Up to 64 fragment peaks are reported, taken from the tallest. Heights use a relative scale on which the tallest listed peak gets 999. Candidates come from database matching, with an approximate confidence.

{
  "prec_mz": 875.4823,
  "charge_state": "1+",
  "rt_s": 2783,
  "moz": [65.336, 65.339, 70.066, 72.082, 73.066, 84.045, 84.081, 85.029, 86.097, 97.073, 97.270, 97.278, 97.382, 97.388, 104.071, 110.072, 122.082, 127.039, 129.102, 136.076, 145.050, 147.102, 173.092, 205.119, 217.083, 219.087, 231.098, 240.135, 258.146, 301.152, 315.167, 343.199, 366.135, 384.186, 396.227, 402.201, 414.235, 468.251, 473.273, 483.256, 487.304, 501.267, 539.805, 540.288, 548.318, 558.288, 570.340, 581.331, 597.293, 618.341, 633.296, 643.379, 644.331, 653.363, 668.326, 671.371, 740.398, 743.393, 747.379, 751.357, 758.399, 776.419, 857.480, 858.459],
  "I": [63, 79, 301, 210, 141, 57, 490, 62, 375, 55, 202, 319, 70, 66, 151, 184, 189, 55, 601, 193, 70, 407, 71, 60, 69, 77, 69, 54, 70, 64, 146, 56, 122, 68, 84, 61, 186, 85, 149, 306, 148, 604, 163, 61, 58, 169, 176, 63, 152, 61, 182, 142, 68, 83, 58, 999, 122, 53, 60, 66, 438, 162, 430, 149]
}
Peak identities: 205.12: y2+ | 618.34: y7+ | 747.38: y8+ | 258.15: b2+ | 315.17: b3+ | 402.20: b4+ | 501.27: b5+ | 558.29: b6+ | 671.37: b7+ | 758.40: b8+ | 384.19: b4-H2O+ | 483.26: b5-H2O+ | 540.29: b6-H2O+ | 653.36: b7-H2O+ | 740.40: b8-H2O+ | 473.27: a5+ | 643.38: a7+ | 857.48: precursor-H2O+ | 858.46: precursor-NH3+ | 301.15: internal GSVG | 72.08: V immonium | 84.05: E-H2O immonium | 84.08: K-NH3 immonium | 86.10: L/I immonium
Peptide matches:
#1 KEGSVGLSV	0.99
Precursor mass error: -1.1 ppm
Matched intensity: 50%
Bonds covered: 8 of 8
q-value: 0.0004
Protein: Cell division cycle 7-related protein kinase (CDC7, O00311)
Species: Homo sapiens
Residues the ladder does not order: none

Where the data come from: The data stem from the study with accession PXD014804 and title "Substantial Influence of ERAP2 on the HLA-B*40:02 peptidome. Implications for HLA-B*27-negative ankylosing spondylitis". Organism of origin: Homo sapiens. Recorded for this sample: strain: HMy2.C1R transfected with HLA-B*40:02; material: B lymphoblastoid cells; extract: HLA class I-bound peptides (W6/32 immunoaffinity, acid elution). The peptides were measured without protease digestion. MS/MS on Q Exactive, fragmentation by HCD.